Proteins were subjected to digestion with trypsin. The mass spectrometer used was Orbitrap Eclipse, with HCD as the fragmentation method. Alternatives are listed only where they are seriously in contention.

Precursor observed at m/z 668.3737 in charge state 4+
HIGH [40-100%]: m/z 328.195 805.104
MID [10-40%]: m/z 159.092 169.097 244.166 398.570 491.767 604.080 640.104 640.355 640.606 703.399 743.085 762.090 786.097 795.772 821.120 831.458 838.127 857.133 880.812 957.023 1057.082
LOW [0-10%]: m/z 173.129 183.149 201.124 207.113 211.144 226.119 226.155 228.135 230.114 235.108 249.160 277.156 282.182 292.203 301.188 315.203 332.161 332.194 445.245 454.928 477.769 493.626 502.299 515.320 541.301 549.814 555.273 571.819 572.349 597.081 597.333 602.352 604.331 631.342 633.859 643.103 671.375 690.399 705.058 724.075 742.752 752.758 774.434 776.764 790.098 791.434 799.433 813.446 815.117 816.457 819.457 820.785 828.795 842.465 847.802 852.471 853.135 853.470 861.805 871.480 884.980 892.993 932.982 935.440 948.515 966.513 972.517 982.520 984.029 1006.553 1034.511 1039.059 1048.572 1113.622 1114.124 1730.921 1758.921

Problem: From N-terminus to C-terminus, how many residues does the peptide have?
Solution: Its length is 23 residues.

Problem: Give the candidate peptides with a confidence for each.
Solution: {"LPAYLTVQFVRFQYKGKEGINAK": "confident"}

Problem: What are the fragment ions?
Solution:
332.19  y3
502.30  y5
631.34  y6
816.46  y8
819.46  y14++
892.99  y15++
957.02  y16++
1006.55  y17++
671.38  y17+++
1057.08  y18++
705.06  y18+++
820.79  y21+++
853.14  y22+++
640.10  y22++++
211.14  b2
282.18  b3
445.25  b4
201.12  y2-NH3
799.43  y8-NH3
948.52  y16-NH3++
1048.57  y18-NH3++
183.15  a2
640.36  y22++++ iso1
640.61  y22++++ iso2
821.12  y21+++ iso1
853.47  y22+++ iso1